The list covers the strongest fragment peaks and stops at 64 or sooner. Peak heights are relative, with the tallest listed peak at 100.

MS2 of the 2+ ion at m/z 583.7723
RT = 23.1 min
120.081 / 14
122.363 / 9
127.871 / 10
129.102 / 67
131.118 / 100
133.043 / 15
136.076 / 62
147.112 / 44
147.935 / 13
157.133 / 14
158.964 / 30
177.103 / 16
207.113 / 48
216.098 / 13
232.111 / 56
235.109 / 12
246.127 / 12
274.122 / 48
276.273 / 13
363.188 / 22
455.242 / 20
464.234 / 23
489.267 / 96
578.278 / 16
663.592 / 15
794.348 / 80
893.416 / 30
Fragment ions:
- 147.112: y_1
- 363.188: y_3
- 464.234: y_4
- 578.278: y_5
- 794.348: y_7
- 893.416: y_8
- 274.122: b_2
- 129.102: y_1-H2O
- 246.127: a_2
- 133.043: imm(C(cam))
Best hit: LC[Carbamidomethyl]VSENTSEK (firm)
Elemental formula: C46H79N13O20S
Monoisotopic mass: 1165.5285 Da
Error: +1.3 ppm
Cleavages seen: 6 of 9
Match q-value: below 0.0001

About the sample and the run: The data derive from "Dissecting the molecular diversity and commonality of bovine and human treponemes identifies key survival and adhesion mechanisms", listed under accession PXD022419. Sample details: material: cell pellet. The proteins were cleaved with trypsin. Instrument | Q Exactive.